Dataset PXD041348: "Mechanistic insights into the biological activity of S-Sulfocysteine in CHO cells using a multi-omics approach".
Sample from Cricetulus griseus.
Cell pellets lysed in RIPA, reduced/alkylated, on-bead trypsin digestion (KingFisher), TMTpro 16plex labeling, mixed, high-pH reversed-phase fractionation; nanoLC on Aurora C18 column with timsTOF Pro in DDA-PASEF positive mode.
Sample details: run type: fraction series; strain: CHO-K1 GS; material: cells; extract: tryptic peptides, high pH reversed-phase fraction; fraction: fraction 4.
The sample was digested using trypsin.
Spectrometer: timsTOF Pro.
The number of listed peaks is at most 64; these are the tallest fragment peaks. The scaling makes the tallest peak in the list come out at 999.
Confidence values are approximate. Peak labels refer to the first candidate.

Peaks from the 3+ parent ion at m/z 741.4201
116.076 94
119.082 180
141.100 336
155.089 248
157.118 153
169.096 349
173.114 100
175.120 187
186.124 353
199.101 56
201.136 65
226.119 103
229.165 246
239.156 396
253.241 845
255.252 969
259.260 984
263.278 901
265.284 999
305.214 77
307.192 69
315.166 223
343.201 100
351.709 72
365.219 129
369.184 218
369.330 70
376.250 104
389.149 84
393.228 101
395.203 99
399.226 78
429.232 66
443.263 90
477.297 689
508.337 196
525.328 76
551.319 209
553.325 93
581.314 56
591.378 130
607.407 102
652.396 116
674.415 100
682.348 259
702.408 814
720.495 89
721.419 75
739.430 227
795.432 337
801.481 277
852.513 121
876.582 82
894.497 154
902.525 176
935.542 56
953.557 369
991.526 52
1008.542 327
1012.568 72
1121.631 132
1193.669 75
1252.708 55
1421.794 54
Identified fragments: 175.120 is y1+ | 682.348 is y6+ | 795.432 is y7+ | 894.497 is y8+ | 1008.542 is y9+ | 1121.631 is y10+ | 376.250 is b1+ | 477.297 is b2+ | 702.408 is b4+ | 801.481 is b5+ | 902.525 is b6+ | 991.526 is y9-NH3+ | 1012.568 is b7-H2O+ | 674.415 is a4+ | 305.214 is intact tag
Rank 1: (+304.21)-ATPQVTQALNVLTTTFGR
Match confidence: 99%
Modifications: a TMTpro tag on the N-terminus
Monoisotopic mass: 2221.2391 Da
Error: -0.3 ppm
Explained intensity: 26%
Backbone bonds with an ion: 11 of 17
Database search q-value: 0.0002
Source protein: Integrator complex assembly factor BRAT1 (Brat1, A0A8C2MC77)
Order not shown by the fragments: P3-Q4, Q7-A8, T13-G17